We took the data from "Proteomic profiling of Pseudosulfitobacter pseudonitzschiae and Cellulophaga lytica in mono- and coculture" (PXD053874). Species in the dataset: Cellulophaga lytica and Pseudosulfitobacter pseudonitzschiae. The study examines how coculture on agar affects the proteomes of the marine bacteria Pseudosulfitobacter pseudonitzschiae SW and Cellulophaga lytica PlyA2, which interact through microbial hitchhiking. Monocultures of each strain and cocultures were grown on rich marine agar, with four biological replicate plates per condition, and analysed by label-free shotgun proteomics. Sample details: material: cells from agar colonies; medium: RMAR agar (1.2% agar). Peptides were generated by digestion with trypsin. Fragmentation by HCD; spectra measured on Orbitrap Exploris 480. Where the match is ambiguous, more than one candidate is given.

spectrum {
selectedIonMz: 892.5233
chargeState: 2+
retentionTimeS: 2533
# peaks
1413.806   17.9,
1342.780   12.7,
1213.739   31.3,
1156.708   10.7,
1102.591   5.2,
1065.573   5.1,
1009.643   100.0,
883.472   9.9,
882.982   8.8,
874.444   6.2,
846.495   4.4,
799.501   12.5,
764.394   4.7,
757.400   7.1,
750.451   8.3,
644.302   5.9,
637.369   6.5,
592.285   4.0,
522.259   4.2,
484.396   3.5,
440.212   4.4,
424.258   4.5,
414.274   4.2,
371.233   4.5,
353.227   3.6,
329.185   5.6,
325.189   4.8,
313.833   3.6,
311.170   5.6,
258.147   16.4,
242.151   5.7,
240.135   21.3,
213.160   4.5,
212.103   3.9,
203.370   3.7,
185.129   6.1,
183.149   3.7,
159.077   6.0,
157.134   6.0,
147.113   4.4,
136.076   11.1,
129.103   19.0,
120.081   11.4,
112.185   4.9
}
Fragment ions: y(1) (147.113); y(8) (799.501); y(10) (1009.643); y(11) (1156.708); y(12) (1213.739); y(13) (1342.780); y(14) (1413.806); b(2) (159.077); b(3) (258.147); b(4) (371.233); y(1)-H2O (129.103); b(3)-H2O (240.135); b(5)-H2O (424.258); b(8)-H2O (757.400); internal-IA-CO (157.134); internal-IA (185.129); internal-VI (213.160); internal-PIGG (325.189); immonium F (120.081)
Call: GTVIAEGFPIGGVNVIIK
Chance of being right: 99%
Chemical formula: C83H138N20O23
Precursor error: +4.3 ppm
Matched intensity: 69%
Bond coverage: 9 of 17
Species: Cellulophaga lytica
Measured neutral mass: 1783.032 Da
Order not fixed by the main ion series: G1-T2, P9-I10, G11-I17